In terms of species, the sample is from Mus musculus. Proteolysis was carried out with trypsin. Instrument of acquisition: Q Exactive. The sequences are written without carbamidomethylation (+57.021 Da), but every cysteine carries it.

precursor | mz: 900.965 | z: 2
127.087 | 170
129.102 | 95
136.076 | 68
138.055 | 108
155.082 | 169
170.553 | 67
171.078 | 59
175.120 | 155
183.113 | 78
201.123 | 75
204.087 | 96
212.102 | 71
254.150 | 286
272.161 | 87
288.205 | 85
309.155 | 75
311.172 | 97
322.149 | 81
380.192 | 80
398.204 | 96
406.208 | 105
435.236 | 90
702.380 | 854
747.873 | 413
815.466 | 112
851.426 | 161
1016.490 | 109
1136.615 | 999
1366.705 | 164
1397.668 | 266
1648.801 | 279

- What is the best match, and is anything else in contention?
  * VTAYTEPSHIPSTELR (secure)

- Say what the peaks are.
  immonium Y (136.08) | y1 (175.12) | b2-H2O (183.11) | b2 (201.12) | b3-H2O (254.15) | b3 (272.16) | y2 (288.21) | int PSHI (435.24) | y6 (702.38) | y7 (815.47) | y15²⁺ (851.43) | y10 (1136.62) | y12 (1366.71)

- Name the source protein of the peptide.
  Collagen alpha-1(VII) chain (Col7a1, Q63870), residues 949 to 964.

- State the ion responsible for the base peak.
  The peak at m/z 1136.615 is the ion y10, which here means the last 10 residues (PSHIPSTELR), charge 1+.

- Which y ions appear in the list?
  y1, y2, y6, y7, y10, y12 and y15.